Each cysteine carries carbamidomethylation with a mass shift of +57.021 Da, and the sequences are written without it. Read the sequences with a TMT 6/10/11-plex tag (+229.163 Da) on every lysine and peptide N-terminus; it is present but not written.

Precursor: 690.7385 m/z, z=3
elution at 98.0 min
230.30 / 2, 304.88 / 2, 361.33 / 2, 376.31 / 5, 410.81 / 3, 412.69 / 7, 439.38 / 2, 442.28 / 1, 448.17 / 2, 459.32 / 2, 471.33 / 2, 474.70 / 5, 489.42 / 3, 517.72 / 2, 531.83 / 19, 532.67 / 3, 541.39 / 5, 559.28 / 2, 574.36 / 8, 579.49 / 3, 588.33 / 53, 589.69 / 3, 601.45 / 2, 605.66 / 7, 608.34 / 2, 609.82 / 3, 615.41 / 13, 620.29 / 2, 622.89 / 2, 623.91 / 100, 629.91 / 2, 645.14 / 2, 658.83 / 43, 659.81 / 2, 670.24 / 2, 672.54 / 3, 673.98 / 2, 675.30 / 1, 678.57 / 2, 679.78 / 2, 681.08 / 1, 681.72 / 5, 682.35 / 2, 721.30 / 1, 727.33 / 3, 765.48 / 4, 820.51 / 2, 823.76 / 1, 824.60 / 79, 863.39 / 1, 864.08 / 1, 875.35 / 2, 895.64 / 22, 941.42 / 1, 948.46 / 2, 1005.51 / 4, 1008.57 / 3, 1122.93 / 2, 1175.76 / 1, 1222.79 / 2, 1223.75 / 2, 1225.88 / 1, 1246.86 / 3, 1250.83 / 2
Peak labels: 541.39 = y5 | 727.33 = y7 | 824.60 = y8 | 895.64 = y9 | 448.17 = y9(2+) | 1008.57 = y10 | 1250.83 = y13 | 608.34 = b3 | 361.33 = b4(2+) | 410.81 = b5(2+) | 531.83 = b8(2+) | 588.33 = b9(2+) | 1246.86 = b10 | 623.91 = b10(2+) | 672.54 = b11(2+) | 765.48 = b13(2+) | 579.49 = b9-18(2+)
Sequence: QLHLVGANLAPGEPVAVR (prob. 0.99)
Mass error: -0.6 ppm
Protein: ATP-dependent RNA helicase RhlE (PAPYR_6451, A0ABQ8UGM7)
Location: 1670-1687
Organism: Paratrimastix pyriformis
Stretches of unproven order: Q1-H3, G6-N8, G12-E13, P14-R18

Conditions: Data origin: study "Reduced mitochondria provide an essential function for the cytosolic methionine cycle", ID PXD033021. The biological material was derived from Paratrimastix pyriformis. Recorded for this sample: material: cells; tmt channels: differential centrifugation subcellular fractions (LOPIT). For digestion, trypsin was used. Instrument: Orbitrap Fusion; fragmentation: CID. Fragment m/z values are accurate only to about 0.5.